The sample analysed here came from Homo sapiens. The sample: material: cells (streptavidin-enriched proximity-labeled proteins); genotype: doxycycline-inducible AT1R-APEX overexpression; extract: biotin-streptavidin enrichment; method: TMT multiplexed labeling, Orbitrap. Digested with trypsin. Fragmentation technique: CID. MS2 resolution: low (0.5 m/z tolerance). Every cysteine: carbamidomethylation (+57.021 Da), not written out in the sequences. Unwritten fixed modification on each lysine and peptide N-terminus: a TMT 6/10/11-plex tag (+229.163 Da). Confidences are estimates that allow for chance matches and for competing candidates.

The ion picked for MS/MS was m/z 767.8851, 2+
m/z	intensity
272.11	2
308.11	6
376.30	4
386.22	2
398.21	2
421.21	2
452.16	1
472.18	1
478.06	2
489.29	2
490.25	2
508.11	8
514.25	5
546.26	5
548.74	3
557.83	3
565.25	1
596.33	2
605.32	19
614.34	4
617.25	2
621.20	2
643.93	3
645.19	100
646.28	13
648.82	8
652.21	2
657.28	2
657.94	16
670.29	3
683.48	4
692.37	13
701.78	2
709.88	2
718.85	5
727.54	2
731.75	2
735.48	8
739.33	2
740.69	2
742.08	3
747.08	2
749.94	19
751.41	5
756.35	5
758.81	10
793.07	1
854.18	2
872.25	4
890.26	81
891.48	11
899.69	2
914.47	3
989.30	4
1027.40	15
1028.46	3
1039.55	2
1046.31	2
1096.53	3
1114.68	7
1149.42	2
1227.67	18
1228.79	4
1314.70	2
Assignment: GVCVPN(+0.98)GLSLSSD [fairly high]
Share of listed intensity explained: 61%
Bonds covered: 8 of 12
Protein's organism: Homo sapiens
Measured neutral mass: 1533.756 Da
Order not fixed by the main ion series: G1-V2, P5-G7, S12-D13
Identified fragments:
272.11	2	unassigned
308.11	6	y3
376.30	4	unassigned
386.22	2	b2
398.21	2	unassigned
421.21	2	y4
452.16	1	unassigned
472.18	1	unassigned
478.06	2	unassigned
489.29	2	unassigned
490.25	2	unassigned
508.11	8	y5
514.25	5	unassigned
546.26	5	b3
548.74	3	unassigned
557.83	3	unassigned
565.25	1	unassigned
596.33	2	unassigned
605.32	19	unassigned
614.34	4	unassigned
617.25	2	unassigned
621.20	2	y6
643.93	3	unassigned
645.19	100	b4
646.28	13	b4 iso1
648.82	8	unassigned
652.21	2	unassigned
657.28	2	unassigned
657.94	16	unassigned
670.29	3	unassigned
683.48	4	unassigned
692.37	13	unassigned
701.78	2	unassigned
709.88	2	unassigned
718.85	5	unassigned
727.54	2	unassigned
731.75	2	unassigned
735.48	8	unassigned
739.33	2	unassigned
740.69	2	unassigned
742.08	3	unassigned
747.08	2	unassigned
749.94	19	unassigned
751.41	5	unassigned
756.35	5	unassigned
758.81	10	prec-H2O++
793.07	1	unassigned
854.18	2	unassigned
872.25	4	y9-H2O
890.26	81	y9
891.48	11	unassigned
899.69	2	unassigned
914.47	3	b7
989.30	4	y10
1027.40	15	b8
1028.46	3	b8 iso1
1039.55	2	unassigned
1046.31	2	unassigned
1096.53	3	b9-H2O
1114.68	7	b9
1149.42	2	y11
1227.67	18	b10
1228.79	4	b10 iso1
1314.70	2	b11